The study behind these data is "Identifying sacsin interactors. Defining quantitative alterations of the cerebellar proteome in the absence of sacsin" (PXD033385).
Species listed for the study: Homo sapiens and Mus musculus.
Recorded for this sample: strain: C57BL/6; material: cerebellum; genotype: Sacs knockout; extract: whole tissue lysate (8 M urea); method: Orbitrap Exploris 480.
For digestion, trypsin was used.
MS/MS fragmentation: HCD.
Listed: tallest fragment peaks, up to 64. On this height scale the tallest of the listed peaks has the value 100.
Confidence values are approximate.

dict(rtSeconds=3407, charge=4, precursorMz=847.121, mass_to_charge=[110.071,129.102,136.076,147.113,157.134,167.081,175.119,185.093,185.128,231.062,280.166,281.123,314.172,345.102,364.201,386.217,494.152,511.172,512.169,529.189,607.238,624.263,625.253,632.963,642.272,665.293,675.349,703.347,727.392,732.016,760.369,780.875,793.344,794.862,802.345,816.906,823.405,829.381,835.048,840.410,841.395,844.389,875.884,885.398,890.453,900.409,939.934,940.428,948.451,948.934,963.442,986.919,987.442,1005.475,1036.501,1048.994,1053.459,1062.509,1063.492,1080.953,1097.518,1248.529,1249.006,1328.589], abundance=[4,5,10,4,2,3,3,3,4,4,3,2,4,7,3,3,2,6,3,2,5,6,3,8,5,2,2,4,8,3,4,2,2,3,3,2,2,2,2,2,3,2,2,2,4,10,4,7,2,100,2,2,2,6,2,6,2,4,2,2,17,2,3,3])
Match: KYNMRVEDYEPYPDDGMGYGDYPMLPNR
Chance of being right: 90%
Other possibilities: none in contention
Formula: C149H213N37O48S3
Calculated monoisotopic mass: 3384.4526 Da
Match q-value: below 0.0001
Residues the ladder does not order: K1-D8, Y9-E10, P11-Y12, P13-D14, D15-G16, M17-G18, P23-L25, P26-N27
What each peak is:
immonium Y	136.076
y1	175.119
y6++	364.201
y3	386.217
b5-H2O	675.349
y6	727.392
y14++	793.344
b12++	794.862
y7	890.453
b16++	986.919
y8	1005.475
b8	1036.501
y9	1062.509
b18++	1080.953
b21++	1248.529
b10	1328.589